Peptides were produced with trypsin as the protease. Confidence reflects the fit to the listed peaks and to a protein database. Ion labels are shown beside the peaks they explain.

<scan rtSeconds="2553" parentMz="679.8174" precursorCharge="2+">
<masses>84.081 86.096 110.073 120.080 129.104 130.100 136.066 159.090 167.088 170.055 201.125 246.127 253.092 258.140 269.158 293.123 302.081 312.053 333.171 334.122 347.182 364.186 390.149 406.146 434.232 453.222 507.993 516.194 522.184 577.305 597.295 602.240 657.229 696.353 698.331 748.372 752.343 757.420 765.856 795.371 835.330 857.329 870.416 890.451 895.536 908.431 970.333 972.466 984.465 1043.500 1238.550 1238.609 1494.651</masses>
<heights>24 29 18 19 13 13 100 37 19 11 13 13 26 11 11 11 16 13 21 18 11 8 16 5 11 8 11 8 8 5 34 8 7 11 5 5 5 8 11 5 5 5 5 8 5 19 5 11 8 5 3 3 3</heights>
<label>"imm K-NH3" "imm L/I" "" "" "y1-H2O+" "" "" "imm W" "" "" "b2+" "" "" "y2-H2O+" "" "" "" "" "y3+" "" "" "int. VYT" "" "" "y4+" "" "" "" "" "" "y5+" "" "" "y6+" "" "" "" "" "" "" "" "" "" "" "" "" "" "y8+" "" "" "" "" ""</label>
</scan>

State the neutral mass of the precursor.
A neutral mass of 1357.620 Da follows from (m/z − 1.00728) × 2.

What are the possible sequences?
{"ISWM(+15.99)EVYTGEK": 0.99}